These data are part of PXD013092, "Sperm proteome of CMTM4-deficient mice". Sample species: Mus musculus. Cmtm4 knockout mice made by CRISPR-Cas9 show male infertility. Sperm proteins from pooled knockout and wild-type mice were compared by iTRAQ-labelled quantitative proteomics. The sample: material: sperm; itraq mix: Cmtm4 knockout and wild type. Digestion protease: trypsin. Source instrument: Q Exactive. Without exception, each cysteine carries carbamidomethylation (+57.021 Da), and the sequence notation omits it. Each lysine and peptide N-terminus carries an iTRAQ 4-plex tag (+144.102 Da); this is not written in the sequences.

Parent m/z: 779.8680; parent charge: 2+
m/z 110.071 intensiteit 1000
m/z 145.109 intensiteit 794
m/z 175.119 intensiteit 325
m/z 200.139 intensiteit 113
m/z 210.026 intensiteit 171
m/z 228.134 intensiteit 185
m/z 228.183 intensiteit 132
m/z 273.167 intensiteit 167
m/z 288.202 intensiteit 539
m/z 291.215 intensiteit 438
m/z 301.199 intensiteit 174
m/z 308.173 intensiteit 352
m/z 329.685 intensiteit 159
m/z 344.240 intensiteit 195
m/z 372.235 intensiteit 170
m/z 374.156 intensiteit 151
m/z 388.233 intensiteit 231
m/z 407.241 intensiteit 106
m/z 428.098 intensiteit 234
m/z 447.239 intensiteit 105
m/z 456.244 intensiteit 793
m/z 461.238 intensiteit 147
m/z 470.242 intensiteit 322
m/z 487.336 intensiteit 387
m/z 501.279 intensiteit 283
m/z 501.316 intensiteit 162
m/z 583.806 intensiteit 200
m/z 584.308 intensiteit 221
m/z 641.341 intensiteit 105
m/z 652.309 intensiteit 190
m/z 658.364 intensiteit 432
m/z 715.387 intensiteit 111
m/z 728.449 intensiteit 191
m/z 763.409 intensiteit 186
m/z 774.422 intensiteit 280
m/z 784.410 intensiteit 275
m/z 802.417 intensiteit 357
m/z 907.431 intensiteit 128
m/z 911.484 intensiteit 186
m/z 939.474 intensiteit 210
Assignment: GSSFEMASNTDLR (high)
Matched intensity: 18% | Bond coverage: 3 of 12 | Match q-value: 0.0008 | Neutral mass: 1557.721 Da
Assignments:
* 175.119 = y1
* 288.202 = y2
* 907.431 = y8
* 652.309 = b5
* 145.109 = whole tag